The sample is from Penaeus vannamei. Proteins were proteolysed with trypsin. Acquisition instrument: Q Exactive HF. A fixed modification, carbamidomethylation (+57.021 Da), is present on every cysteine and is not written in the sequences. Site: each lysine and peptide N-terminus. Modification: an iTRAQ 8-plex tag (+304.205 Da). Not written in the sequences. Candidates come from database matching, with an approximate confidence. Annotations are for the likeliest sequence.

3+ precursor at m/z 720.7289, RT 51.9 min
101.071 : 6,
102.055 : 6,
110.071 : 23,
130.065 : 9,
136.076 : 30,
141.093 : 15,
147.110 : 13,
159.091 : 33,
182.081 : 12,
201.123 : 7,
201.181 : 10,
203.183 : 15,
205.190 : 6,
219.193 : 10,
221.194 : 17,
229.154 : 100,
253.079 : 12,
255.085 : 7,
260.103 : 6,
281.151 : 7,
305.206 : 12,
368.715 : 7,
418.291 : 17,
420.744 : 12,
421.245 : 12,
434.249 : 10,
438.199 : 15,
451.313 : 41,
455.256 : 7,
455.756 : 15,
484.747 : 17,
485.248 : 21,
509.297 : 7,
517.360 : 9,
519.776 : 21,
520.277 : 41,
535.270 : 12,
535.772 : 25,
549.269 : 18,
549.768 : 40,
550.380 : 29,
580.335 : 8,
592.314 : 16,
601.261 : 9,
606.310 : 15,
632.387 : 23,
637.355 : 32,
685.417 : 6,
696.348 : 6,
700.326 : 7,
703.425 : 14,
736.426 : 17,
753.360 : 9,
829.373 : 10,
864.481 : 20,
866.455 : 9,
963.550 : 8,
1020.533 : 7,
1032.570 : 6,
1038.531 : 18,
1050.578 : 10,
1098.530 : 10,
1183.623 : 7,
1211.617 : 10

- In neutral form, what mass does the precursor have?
  Neutral mass: 2159.165 Da; formula: (m/z − 1.00728) × 3.

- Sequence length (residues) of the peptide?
  The peptide is 14 residues long.

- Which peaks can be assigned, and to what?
  451.313 → y1+
159.091 → imm W
550.380 → y2+
1038.531 → b7+
434.249 → b1+
866.455 → b5+
753.360 → b4+
1020.533 → b7-H2O+
696.348 → b3+
102.055 → imm E

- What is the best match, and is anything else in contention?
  {"EFDGLTAWGETVVK": 0.99}

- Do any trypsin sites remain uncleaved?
  None were missed.